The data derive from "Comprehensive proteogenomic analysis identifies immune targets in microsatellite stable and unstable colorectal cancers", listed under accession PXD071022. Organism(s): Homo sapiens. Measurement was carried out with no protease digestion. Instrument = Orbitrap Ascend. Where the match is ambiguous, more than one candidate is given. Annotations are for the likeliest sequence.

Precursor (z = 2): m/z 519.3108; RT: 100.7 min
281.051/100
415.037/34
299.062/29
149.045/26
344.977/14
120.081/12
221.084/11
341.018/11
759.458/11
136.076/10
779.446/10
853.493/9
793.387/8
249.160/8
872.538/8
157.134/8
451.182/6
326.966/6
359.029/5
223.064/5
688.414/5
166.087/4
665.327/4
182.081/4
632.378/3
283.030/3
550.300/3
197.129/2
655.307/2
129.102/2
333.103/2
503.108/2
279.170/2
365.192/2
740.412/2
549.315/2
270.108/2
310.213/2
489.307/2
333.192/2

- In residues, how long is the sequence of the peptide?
  Peptide length = 9 residues.

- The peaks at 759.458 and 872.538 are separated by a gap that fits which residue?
  A residue mass of 113.084, that of leucine or isoleucine (L/I), matches the observed gap of 113.080.

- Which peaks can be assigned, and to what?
  y1 +F 166.087, y2 +L 279.170, y4 +PL 489.307, y6 +NH 740.412, y7 +I 853.493, b5 549.315, b7 +PL 759.458, b8 +L 872.538, a2 157.134, Imm-F 120.081

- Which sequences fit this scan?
  AIINHPLLF
Match probability: 0.99

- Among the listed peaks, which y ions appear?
  y1, y2, y4, y6 and y7.

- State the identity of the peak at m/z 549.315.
  Peak at m/z 549.315, assigned b5: the first 5 residues (AIINH), charge 1+.

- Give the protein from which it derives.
  Inositol 1,4,5-trisphosphate receptor-interacting protein (ITPRIP, Q8IWB1), residues 15 to 23.

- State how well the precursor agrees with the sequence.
  Taking 519.3108 as the calculated m/z, the error equals +0.1 ppm.